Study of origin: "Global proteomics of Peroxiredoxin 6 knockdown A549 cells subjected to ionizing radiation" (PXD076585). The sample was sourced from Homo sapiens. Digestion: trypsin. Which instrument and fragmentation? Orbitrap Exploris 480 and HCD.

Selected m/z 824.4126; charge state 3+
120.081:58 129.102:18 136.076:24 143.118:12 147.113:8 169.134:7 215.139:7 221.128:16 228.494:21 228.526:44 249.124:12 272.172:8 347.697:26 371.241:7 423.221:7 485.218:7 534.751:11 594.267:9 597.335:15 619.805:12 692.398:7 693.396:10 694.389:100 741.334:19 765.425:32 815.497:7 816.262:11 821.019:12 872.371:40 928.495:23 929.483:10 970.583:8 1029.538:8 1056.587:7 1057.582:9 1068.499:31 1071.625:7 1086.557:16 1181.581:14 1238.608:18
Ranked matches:
- [Carbamidomethyl]-LNDGHFMPVLGFGTYAPPEVPR, less likely
- LNDGH[Carbamidomethyl]FMPVLGFGTYAPPEVPR, less likely
- LND[Carbamidomethyl]GHFMPVLGFGTYAPPEVPR, less likely
Observed mass: 2470.216 Da
Peaks accounted for, assuming the first: 120.081 = F immonium, 136.076 = Y immonium, 143.118 = a1, 272.172 = y2, 347.697 = y6++, 371.241 = y3, 485.218 = b8++, 534.751 = b9++, 594.267 = b5, 597.335 = y5, 619.805 = b11++, 694.389 = y6, 741.334 = b6, 765.425 = y7, 872.371 = b7, 928.495 = y8, 1029.538 = y9, 1068.499 = b9, 1086.557 = y10, 1181.581 = b10, 1238.608 = b11